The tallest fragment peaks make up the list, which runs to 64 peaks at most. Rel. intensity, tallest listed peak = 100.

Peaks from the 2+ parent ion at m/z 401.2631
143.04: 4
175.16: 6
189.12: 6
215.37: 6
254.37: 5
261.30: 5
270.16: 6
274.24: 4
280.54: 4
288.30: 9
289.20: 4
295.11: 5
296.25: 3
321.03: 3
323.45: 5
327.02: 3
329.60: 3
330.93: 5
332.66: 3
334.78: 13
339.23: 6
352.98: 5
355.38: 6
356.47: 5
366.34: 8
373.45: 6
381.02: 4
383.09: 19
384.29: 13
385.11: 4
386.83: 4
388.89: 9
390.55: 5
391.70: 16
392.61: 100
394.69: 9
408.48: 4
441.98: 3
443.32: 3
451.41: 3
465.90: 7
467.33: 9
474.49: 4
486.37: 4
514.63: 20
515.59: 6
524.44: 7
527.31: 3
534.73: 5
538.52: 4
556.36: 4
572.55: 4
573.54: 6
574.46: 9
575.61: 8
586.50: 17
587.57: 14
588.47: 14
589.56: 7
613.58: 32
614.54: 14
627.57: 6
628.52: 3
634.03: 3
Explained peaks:
mz,ion
392.61,parent-H2O++
613.58,y5+
514.63,y4+ or b5+
614.54,y5+ 13C
288.30,b3+ or y2+
189.12,b2+
627.57,b6+
175.16,y1+
628.52,b6+ 13C
Putative IDs:
1. STVLLLR | likely, 75%
Measured neutral mass: 800.512 Da

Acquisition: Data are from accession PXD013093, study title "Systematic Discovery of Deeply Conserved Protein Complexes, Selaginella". The sample was obtained from Selaginella moellendorffii. Sample conditions: run type: fraction series; material: green tissue; extract: native protein extract, size exclusion chromatography; fraction: SEC fraction 03. Digestion protease: trypsin. Instrument | Orbitrap Fusion Lumos. Fragments were measured at unit resolution, so match them within 0.5 m/z.